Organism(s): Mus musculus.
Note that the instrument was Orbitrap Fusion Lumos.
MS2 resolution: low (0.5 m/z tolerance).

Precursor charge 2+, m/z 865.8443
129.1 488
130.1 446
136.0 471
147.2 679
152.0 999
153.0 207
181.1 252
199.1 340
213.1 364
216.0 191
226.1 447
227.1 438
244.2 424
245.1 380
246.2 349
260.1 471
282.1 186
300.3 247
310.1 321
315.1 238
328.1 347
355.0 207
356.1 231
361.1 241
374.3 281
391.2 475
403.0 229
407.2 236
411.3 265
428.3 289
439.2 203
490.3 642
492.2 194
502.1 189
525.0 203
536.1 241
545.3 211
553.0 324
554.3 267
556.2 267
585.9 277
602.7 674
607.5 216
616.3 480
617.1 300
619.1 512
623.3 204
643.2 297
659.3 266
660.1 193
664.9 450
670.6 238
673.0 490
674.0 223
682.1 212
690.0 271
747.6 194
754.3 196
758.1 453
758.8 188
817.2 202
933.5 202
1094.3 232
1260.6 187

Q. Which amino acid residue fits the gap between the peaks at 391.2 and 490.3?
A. A residue mass of 99.1, that of valine (V), matches the observed gap of 99.1.

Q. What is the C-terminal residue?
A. K, lysine.

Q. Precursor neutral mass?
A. By the relation M = (m/z − 1.00728) × 2, M is 1729.674 Da.

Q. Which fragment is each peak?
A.
147.2 → y1+
260.1 → y2+
391.2 → y3+
490.3 → y4+
619.1 → y5+
403.0 → y7++
933.5 → y8+
244.2 → b2+
129.1 → y1-H2O+
1260.6 → y11-H3PO4+
226.1 → b2-H2O+
355.0 → b3-H2O+
356.1 → b3-NH3+
536.1 → b4-H2O+
1094.3 → b9-H2O+
216.0 → a2+
817.2 → precursor-H3PO4++

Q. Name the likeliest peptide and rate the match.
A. ENET(+79.97)DEENAEVMIK (99%)